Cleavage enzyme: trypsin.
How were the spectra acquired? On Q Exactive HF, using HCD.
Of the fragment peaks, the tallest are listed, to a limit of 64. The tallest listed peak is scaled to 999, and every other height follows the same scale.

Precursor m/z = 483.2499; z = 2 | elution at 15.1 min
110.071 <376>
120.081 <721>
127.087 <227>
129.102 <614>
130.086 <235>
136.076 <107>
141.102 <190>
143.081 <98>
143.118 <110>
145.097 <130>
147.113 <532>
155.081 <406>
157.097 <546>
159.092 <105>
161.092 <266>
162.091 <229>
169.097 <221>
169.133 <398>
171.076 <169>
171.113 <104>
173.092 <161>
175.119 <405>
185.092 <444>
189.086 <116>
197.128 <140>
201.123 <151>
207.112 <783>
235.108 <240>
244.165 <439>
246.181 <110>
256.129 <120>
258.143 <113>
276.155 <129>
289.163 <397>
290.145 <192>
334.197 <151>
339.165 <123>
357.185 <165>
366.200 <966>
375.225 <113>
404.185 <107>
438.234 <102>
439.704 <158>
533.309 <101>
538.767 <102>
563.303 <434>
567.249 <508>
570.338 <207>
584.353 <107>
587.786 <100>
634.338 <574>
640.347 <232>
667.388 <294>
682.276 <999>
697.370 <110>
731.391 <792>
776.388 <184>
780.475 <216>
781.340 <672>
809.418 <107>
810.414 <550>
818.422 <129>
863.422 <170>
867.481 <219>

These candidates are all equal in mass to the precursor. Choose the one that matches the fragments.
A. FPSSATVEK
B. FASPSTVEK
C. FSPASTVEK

Chosen: C (FSPASTVEK). Number of matched b and y ions: 5 for A, 5 for B and 9 for C.

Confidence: very strong, 99%
Annotated peaks: 120.08 immonium F; 129.10 y1-H2O; 130.09 y1-NH3; 147.11 y1; 207.11 a2; 235.11 b2; 256.13 internal SPA; 258.14 y2-H2O; 276.16 y2; 366.20 y7^2; 375.23 y3; 563.30 y5; 634.34 y6; 731.39 y7; 818.42 y8